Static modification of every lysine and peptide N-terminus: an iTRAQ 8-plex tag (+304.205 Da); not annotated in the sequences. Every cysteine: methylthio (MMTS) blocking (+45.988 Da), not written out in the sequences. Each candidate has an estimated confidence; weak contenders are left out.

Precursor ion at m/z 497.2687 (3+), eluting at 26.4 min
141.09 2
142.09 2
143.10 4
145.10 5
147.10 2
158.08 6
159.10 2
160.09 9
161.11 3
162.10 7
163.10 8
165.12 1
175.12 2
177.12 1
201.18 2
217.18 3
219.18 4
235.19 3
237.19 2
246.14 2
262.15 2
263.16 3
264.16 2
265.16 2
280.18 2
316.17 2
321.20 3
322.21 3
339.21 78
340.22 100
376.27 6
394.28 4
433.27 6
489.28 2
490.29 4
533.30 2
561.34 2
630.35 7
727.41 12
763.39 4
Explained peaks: 175.12 is y1, 262.15 is y2, 533.30 is y5, 630.35 is y6, 727.41 is y7, 433.27 is b1, 490.29 is b2, 561.34 is b3, 763.39 is b5
Top candidate: QGASDPPTVASR
Certainty: strong
Close rivals: none found
Chemical formula: C55[13C]7H104N19[15N]O22; Precursor error: +0.2 ppm; Explained intensity: 13%; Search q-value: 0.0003; Protein match: Ladinin-1 (LAD1, O00515); Species: Homo sapiens; Order not fixed by the main ion series: S4-D5, T8-A10

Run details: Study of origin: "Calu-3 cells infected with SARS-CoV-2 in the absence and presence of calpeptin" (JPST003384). The sample comes from Homo sapiens. Sample conditions: strain: Calu-3; material: cells. Proteolytic enzyme: trypsin. The data come from TripleTOF 5600.